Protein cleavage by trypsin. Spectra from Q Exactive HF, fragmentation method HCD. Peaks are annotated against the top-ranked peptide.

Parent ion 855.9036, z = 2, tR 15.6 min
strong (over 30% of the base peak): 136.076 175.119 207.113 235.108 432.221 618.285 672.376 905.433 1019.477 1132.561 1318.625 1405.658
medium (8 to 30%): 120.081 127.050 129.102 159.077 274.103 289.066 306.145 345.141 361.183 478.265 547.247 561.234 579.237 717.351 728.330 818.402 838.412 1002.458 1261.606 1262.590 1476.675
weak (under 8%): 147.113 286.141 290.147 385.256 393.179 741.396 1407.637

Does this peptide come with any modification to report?
Modifications to report: none.

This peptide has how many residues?
A total of 17 residues.

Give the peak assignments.
136.076 Y immonium
159.077 AS internal
175.119 y1
207.113 a2
235.108 b2
274.103 SGE internal
286.141 VAD internal
290.147 y2
306.145 b3
345.141 ASGE internal
361.183 y3
393.179 b4
432.221 y4
547.247 y5
561.234 b6-H2O
579.237 b6
618.285 y6
717.351 y7
818.402 y8
905.433 y9
1002.458 y10-NH3
1019.477 y10
1132.561 y11
1261.606 y12
1318.625 y13
1405.658 y14

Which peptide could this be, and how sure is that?
#1 YAASGEINSTVADAADR (prob. 99%)

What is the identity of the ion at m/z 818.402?
The ion y8 accounts for m/z 818.402: the last 8 residues (TVADAADR), charge 1+.

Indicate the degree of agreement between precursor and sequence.
The theoretical value, m/z 855.9001, yields a relative error of +4.1 ppm.

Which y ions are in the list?
y1, y2, y3, y4, y5, y6, y7, y8, y9, y10, y11, y12, y13 and y14.